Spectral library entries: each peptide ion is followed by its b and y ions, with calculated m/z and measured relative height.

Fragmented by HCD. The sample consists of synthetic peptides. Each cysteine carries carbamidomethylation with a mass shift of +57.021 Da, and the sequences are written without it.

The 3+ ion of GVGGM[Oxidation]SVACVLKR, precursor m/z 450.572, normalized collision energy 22
picco 157.097: 84 = b2
picco 175.119: 8 = y1
picco 214.119: 11 = b3
picco 271.140: 2 = b4
picco 303.214: 2 = y2
picco 373.721: 9 = y6++
picco 416.298: 3 = y3
picco 423.255: 10 = y7++
picco 466.771: 41 = y8++
picco 515.366: 3 = y4
picco 540.289: 28 = y9++
picco 568.799: 46 = y10++
picco 588.299: 12 = b12++
picco 597.310: 1000 = y11++
picco 675.397: 8 = y5
picco 746.434: 26 = y6
picco 845.503: 5 = y7
picco 932.535: 9 = y8

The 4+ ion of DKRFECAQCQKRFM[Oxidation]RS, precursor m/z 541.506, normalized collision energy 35
picco 106.050: 673 = y1
picco 200.619: 62 = b3++
picco 226.119: 238 = b5+++
picco 244.129: 127 = b2
picco 262.151: 37 = y2
picco 338.674: 302 = b5++
picco 376.852: 41 = y8+++
picco 400.230: 65 = b3
picco 418.690: 330 = b6++
picco 419.538: 58 = y9+++
picco 420.729: 76 = y6++
picco 443.217: 102 = y10+++
picco 454.208: 322 = b7++
picco 484.758: 208 = y7++
picco 496.560: 101 = y11+++
picco 518.237: 159 = b8++
picco 536.589: 119 = b12+++
picco 547.299: 67 = b4
picco 556.255: 168 = y4
picco 564.774: 1000 = y8++
picco 628.803: 875 = y9++
picco 640.631: 366 = y14+++
picco 664.322: 573 = y10++
picco 676.341: 442 = b5
picco 683.329: 170 = y15+++
picco 744.337: 260 = y11++
picco 907.409: 109 = b7

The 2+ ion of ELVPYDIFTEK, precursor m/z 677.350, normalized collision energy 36
picco 147.113: 86 = y1
picco 243.134: 1000 = b2
picco 276.155: 81 = y2
picco 342.202: 20 = b3
picco 377.203: 177 = y3
picco 506.753: 225 = y8++
picco 524.271: 379 = y4
picco 637.356: 186 = y5
picco 752.383: 246 = y6
picco 915.446: 272 = y7
picco 1012.499: 725 = y8
picco 1111.567: 43 = y9

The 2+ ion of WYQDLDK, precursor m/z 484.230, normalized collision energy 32
picco 147.113: 320 = y1
picco 262.140: 396 = y2
picco 350.150: 83 = b2
picco 375.224: 363 = y3
picco 478.208: 6 = b3
picco 490.251: 437 = y4
picco 618.309: 419 = y5
picco 781.373: 1000 = y6

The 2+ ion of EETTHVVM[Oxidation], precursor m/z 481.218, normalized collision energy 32
picco 166.053: 1000 = y1
picco 259.092: 44 = b2
picco 265.122: 130 = y2
picco 352.176: 10 = y6++
picco 364.190: 25 = y3
picco 501.249: 65 = y4
picco 598.247: 55 = b5
picco 602.297: 61 = y5
picco 697.315: 52 = b6
picco 703.344: 139 = y6
picco 832.387: 18 = y7

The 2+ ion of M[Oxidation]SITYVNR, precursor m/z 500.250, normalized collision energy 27
picco 175.119: 173 = y1
picco 235.075: 499 = b2
picco 289.162: 148 = y2
picco 348.159: 443 = b3
picco 388.230: 285 = y3
picco 449.206: 54 = b4
picco 551.294: 399 = y4
picco 652.341: 1000 = y5
picco 765.425: 199 = y6
picco 852.457: 69 = y7

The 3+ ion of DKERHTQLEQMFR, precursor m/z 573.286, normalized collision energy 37
picco 175.119: 1000 = y1
picco 244.129: 47 = b2
picco 322.187: 89 = y2
picco 333.670: 27 = b5++
picco 384.193: 94 = b6++
picco 448.223: 89 = b7++
picco 453.228: 104 = y3
picco 504.765: 46 = b8++
picco 529.273: 93 = b4
picco 569.286: 35 = b9++
picco 581.286: 250 = y4
picco 633.315: 44 = b10++
picco 673.343: 64 = y10++
picco 710.329: 331 = y5
picco 737.865: 122 = y11++
picco 823.413: 202 = y6
picco 951.472: 74 = y7

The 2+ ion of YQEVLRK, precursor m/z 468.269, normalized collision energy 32
picco 147.113: 32 = y1
picco 258.187: 10 = y4++
picco 292.129: 403 = b2
picco 303.214: 66 = y2
picco 322.708: 7 = y5++
picco 395.216: 9 = b6++
picco 416.298: 147 = y3
picco 421.172: 86 = b3
picco 515.366: 263 = y4
picco 520.240: 9 = b4
picco 633.324: 2 = b5
picco 644.409: 1000 = y5
picco 772.468: 192 = y6
picco 789.425: 15 = b6

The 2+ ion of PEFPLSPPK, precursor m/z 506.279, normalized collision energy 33
picco 147.113: 68 = y1
picco 227.103: 747 = b2
picco 244.166: 231 = y2
picco 319.697: 71 = y6++
picco 341.218: 1000 = y3
picco 374.171: 189 = b3
picco 393.231: 31 = y7++
picco 428.250: 229 = y4
picco 471.224: 27 = b4
picco 541.334: 35 = y5
picco 584.308: 22 = b5
picco 638.387: 500 = y6
picco 671.340: 78 = b6
picco 768.393: 17 = b7
picco 785.456: 363 = y7
picco 865.445: 10 = b8
picco 914.498: 158 = y8

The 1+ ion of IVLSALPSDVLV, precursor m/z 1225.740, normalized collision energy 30
picco 213.160: 181 = b2
picco 326.244: 182 = b3
picco 413.276: 94 = b4
picco 484.313: 1000 = b5
picco 597.397: 360 = b6
picco 629.350: 812 = y6
picco 742.435: 156 = y7